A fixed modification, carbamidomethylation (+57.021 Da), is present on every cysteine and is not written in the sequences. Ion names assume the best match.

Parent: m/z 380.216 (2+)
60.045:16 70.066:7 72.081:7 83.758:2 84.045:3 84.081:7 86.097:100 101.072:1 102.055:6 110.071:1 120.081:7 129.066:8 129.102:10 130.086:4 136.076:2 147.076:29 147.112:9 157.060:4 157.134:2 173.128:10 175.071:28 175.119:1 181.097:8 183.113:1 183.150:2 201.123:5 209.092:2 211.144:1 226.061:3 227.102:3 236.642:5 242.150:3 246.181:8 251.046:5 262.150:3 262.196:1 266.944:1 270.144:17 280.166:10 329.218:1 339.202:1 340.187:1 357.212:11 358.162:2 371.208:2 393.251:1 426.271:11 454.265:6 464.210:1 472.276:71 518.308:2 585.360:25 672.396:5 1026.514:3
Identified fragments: 60.045 [a1], 70.066 [P immonium], 72.081 [V immonium], 84.081 [K-17 immonium], 86.097 [L/I immonium], 129.102 [y1-18], 130.086 [y1-17], 147.076 [a2], 147.112 [y1], 157.060 [b2-18], 173.128 [internal-SL-28], 175.071 [b2], 183.113 [internal-SL-18], 183.150 [internal-LP-28], 201.123 [internal-SL], 209.092 [internal-PT(+27.99)-18], 211.144 [internal-LP], 227.102 [internal-PT(+27.99)], 236.642 [y4^2], 246.181 [y2], 270.144 [b3-18], 340.187 [internal-LPT(+27.99)], 357.212 [y3-18], 371.208 [parent-18^2], 454.265 [y4-18], 472.276 [y4], 585.360 [y5], 672.396 [y6]
Candidate: SSLPT(+27.99)VK
Confidence: 85%
Competing matches: none
Elemental formula: C33H58N8O12 | Bonds covered: 5 of 6 | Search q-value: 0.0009 | Neutral mass: 758.417 Da

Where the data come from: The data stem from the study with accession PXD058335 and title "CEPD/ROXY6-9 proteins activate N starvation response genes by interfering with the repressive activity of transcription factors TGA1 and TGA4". The origin of the sample is Arabidopsis thaliana. Sample conditions: strain: Col-0; material: root; treatment: biotin 150 µM, 1 h; extract: streptavidin pull-down of biotinylated proteins. The digest was prepared with trypsin. Spectra were acquired on Q Exactive HF. The software merged each recognised isotope cluster into one peak at charge 1.